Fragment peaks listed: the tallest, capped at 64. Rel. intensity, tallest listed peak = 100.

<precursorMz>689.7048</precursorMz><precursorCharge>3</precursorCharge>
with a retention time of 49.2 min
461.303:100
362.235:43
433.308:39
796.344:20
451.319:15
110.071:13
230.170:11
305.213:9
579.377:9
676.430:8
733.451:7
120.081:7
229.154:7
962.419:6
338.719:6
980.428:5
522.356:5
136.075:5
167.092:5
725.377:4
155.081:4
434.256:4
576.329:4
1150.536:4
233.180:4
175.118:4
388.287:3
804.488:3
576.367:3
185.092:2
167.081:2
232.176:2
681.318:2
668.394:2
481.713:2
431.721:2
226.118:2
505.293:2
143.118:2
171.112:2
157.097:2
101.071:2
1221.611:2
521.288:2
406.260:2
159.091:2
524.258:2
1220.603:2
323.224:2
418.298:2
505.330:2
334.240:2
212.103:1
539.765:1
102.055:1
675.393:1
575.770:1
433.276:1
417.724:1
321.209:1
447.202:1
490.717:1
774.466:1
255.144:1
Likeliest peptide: [+304.2071]-ESC[+57.0215]DPSLGLAGPGAK[+304.2071] 0.99
Mods: a TMTpro tag on the N-terminus, carbamidomethylation on C3 and a TMTpro tag on K15; Molecular formula: C76[13C]14H149N19[15N]4O29S; Calculated monoisotopic mass: 2066.0963 Da; Precursor error: -1.8 ppm; Share of listed intensity explained: 37%; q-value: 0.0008; Protein: Transforming acidic coiled-coil-containing protein 1 (TACC1, O75410); Location: 76-90; Species: Homo sapiens; Order taken from the database: P5-S6, L7-G8
Peak identities:
ion	m/z
imm E	102.055
int(GPG)	212.103
int(AGP)	226.118
intact tag	305.213
y(4)^2	338.719
a(1)	406.260
y(1)-H2O	433.308
b(1)	434.256
y(1)	451.319
y(2)-NH3	505.330
b(2)	521.288
y(2)	522.356
y(3)	579.377
y(4)	676.430
b(3)	681.318
y(5)	733.451
b(4)	796.344
y(6)	804.488
b(6)-H2O	962.419
b(6)	980.428
b(8)	1150.536

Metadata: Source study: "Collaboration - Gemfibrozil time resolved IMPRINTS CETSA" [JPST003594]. Taxon: Homo sapiens. Proteolysis: trypsin. Fragmentation: HCD; instrument: Q Exactive.